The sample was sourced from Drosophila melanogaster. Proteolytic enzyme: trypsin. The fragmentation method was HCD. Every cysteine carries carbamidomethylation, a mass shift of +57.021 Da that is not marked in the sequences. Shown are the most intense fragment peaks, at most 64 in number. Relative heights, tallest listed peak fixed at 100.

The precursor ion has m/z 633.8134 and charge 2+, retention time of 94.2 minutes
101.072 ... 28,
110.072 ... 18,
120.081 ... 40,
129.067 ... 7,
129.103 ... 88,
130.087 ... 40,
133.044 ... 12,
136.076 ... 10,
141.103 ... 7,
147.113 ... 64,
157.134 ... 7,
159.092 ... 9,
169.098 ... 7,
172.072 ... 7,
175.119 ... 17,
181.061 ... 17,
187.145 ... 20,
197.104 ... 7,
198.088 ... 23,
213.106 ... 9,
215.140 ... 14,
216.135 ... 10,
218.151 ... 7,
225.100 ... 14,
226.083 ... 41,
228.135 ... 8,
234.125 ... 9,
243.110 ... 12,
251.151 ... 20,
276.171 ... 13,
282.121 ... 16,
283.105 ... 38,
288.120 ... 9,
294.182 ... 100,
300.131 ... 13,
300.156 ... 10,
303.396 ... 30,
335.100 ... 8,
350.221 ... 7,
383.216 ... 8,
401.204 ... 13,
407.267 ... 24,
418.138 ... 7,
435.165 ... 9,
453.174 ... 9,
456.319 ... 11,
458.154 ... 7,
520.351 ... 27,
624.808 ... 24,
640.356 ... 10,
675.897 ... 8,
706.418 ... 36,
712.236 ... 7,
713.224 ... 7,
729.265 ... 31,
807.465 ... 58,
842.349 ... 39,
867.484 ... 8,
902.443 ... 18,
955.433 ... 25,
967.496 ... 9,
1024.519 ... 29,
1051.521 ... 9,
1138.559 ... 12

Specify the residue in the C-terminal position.
K, that is, lysine.

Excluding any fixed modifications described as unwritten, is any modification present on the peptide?
None.

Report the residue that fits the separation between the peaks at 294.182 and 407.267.
A residue mass of 113.084, that of leucine or isoleucine (L/I), matches the observed gap of 113.085.

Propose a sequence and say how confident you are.
QNGCTADLIFK
Confidence: 99%
Close rivals: none

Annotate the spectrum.
a1 (101.07), imm F (120.08), y1-H2O (129.10), y1-NH3 (130.09), imm C(cam) (133.04), y1 (147.11), int(NG) (172.07), b2-H2O (225.10), b2-NH3 (226.08), b2 (243.11), y2-H2O (276.17), b3-H2O (282.12), b3-NH3 (283.11), int(TAD) (288.12), y2 (294.18), b3 (300.13), int(ADL) (300.16), int(TADL) (401.20), y3 (407.27), y4 (520.35), p-H2O^2 (624.81), y6 (706.42), b7-H2O (729.27), y7 (807.47), b8-H2O (842.35), b9-H2O (955.43), y8 (967.50), y9 (1024.52), y10 (1138.56)